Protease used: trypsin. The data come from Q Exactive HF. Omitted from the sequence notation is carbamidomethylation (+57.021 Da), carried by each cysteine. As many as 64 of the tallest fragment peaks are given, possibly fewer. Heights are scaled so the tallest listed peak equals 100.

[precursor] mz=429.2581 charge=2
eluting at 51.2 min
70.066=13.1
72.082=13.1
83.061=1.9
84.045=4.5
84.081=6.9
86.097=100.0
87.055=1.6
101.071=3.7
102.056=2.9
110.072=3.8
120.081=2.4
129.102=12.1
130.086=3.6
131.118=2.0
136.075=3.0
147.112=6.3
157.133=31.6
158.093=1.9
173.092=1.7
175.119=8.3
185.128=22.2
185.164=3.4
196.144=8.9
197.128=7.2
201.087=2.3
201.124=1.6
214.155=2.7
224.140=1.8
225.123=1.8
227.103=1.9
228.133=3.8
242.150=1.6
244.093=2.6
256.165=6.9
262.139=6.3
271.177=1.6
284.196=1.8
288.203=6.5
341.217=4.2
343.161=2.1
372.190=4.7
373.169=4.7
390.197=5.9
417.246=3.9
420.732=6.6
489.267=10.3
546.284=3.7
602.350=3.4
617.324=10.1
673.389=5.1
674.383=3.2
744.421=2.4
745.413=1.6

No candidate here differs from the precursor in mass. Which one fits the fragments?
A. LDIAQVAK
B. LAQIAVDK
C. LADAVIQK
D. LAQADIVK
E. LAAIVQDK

Choose E, LAAIVQDK. Series b and y, matched ions: 2 for A, 5 for B, 4 for C, 4 for D and 9 for E.

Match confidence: 99%
Peaks accounted for:
  86.10 imm(L/I)
  157.13 a2
  185.13 b2
  72.08 imm(V)
  129.10 y1-18
  489.27 y4
  84.08 imm(K-17)
  256.17 b3
  262.14 y2
  147.11 y1
  390.20 y3
  673.39 y6
  372.19 y3-18
  373.17 y3-17
  84.05 imm(Q-17)
  341.22 IVQ internal
  228.13 VQ internal
  101.07 imm(Q)
  130.09 y1-17
  602.35 y5
  244.09 QD internal
  744.42 y7
  343.16 VQD internal
  284.20 AIV internal